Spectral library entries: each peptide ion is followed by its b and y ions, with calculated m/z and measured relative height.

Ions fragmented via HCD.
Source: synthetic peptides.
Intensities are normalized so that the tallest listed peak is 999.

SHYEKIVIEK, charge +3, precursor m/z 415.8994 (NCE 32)
147.113 340 y1
225.098 999 b2
244.658 30 y4^2+
276.155 440 y2
301.200 10 y5^2+
365.247 20 y6^2+
379.695 110 b6^2+
388.162 509 b3
389.239 450 y3
429.229 50 b7^2+
488.308 549 y4
511.300 70 y8^2+
517.204 320 b4
579.830 10 y9^2+
601.392 140 y5
645.299 170 b5
729.487 70 y6
758.383 70 b6
857.452 40 b7
858.529 30 y7

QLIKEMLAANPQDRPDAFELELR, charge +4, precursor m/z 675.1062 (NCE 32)
175.119 90 y1
242.150 80 b2
288.203 120 y2
355.234 30 b3
417.246 50 y3
428.752 10 b7^2+
464.270 20 b8^2+
529.271 330 y13^3+
567.285 20 y14^3+
612.372 10 b5
623.333 100 y10^2+
652.338 20 y17^3+
659.372 80 y5
669.366 30 b12^2+
680.846 80 y11^2+
743.412 50 b6
744.876 140 y12^2+
793.402 999 y13^2+
806.441 30 y6
819.425 20 y21^3+
850.424 220 y14^2+
877.478 80 y7
885.942 180 y15^2+
921.461 130 y16^2+
978.003 20 y17^2+
998.570 30 b9
1089.557 40 y9

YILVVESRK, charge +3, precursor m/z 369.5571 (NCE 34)
147.113 172 y1
277.155 156 b2
309.682 94 y5^2+
390.246 406 y3
415.758 16 y7^2+
519.289 593 y4
618.357 999 y5
717.425 421 y6
830.509 78 y7

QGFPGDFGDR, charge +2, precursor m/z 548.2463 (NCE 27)
175.119 70 y1
186.087 130 b2
333.156 350 b3
347.167 50 y3
382.172 759 y7^2+
455.706 120 y8^2+
494.236 180 y4
609.263 50 y5
666.284 180 y6
763.337 999 y7
910.405 100 y8
967.427 50 y9

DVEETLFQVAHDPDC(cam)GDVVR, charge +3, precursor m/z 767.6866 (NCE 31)
175.119 154 y1
215.103 492 b2
274.187 31 y2
344.145 169 b3
373.256 169 y3
459.211 31 y8^2+
473.188 46 b4
488.283 31 y4
545.304 46 y5
574.235 46 b5
585.254 200 y10^2+
620.772 154 y11^2+
670.307 154 y12^2+
687.320 31 b6
705.335 323 y6
734.336 123 y13^2+
798.862 15 b14^2+
807.870 492 y14^2+
820.362 61 y7
864.412 215 y15^2+
914.936 323 y16^2+
917.415 999 y8
979.457 200 y17^2+
1032.442 307 y9
1043.979 246 y18^2+
1169.500 261 y10
1240.537 277 y11
1339.606 108 y12
1467.665 46 y13
1614.733 15 y14

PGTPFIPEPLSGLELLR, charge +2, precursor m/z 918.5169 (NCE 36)
155.081 80 b2
175.119 40 y1
256.129 140 b3
353.182 10 b4
401.287 40 y3
499.306 20 y9^2+
500.250 100 b5
613.334 40 b6
700.435 30 y6
787.467 40 y7
936.483 20 b9
997.604 290 y9
1126.647 30 y10
1223.699 999 y11
1336.783 60 y12
1483.852 20 y13
1580.905 20 y14

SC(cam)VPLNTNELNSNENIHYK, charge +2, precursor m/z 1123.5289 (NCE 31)
147.113 30 y1
248.070 999 b2
310.176 260 y2
347.138 230 b3
444.191 100 b4
447.235 529 y3
557.275 30 b5
560.319 120 y4
674.362 160 y5
772.366 40 b7
803.405 100 y6
845.395 110 y14^2+
917.448 120 y7
950.463 589 y16^2+
999.998 60 y17^2+
1004.480 250 y8
1118.522 360 y9
1231.607 330 y10
1360.649 110 y11
1474.692 170 y12
1575.740 180 y13
1689.783 140 y14
1802.867 30 y15
1899.920 220 y16

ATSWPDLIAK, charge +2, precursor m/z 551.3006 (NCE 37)
147.113 90 y1
173.092 160 b2
218.150 200 y2
328.703 90 y6^2+
331.234 150 y3
444.318 180 y4
559.345 60 y5
656.398 999 y6
842.477 130 y7
929.509 110 y8

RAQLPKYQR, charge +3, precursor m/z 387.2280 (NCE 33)
175.119 270 y1
178.606 90 b3^2+
228.146 140 b2
297.672 20 y4^2+
303.178 130 y2
346.198 140 y5^2+
356.204 999 b3
429.253 30 b7^2+
466.241 779 y3
469.288 500 b4
502.288 20 y8^2+
566.341 10 b5
594.336 480 y4
691.389 539 y5
694.436 40 b6
804.473 20 y6